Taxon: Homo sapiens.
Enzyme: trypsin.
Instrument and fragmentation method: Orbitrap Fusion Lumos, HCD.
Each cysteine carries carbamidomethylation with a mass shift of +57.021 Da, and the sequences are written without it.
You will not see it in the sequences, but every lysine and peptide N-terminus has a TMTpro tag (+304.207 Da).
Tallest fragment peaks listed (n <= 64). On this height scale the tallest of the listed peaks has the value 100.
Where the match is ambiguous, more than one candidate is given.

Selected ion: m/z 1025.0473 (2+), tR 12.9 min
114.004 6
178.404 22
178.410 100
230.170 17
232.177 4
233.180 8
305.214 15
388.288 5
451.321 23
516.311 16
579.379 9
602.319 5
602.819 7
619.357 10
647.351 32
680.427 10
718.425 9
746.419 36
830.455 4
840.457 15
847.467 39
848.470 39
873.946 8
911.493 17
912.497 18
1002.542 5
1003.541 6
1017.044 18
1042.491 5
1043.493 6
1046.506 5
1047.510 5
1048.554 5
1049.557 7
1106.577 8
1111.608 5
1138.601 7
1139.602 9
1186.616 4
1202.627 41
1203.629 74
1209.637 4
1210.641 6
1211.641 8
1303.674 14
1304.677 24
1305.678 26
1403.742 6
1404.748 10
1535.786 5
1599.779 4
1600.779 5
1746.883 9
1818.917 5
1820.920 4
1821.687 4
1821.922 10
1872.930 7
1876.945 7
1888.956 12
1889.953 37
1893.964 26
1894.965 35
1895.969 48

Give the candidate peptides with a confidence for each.
PNMVTPGHACTQK [99%]

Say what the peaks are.
| m/z | ion |
|---|---|
| 305.214 | cleaved tag |
| 451.321 | y1 |
| 516.311 | b2 |
| 579.379 | y2 |
| 619.357 | a3 |
| 647.351 | b3 |
| 680.427 | y3 |
| 718.425 | a4 |
| 746.419 | b4 |
| 840.457 | y4 |
| 847.467 | b5 |
| 848.470 | b5+i |
| 911.493 | y5 |
| 912.497 | y5+i |
| 1048.554 | y6 |
| 1138.601 | b8 |
| 1139.602 | b8+i |
| 1202.627 | y8 |
| 1209.637 | b9 |
| 1210.641 | b9+i |
| 1211.641 | b9+2i |
| 1303.674 | y9 |

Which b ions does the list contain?
b2, b3, b4, b5, b8 and b9.

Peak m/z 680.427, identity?
The ion y3 gives the peak at m/z 680.427; it corresponds to the last 3 residues (TQK), charge 1+.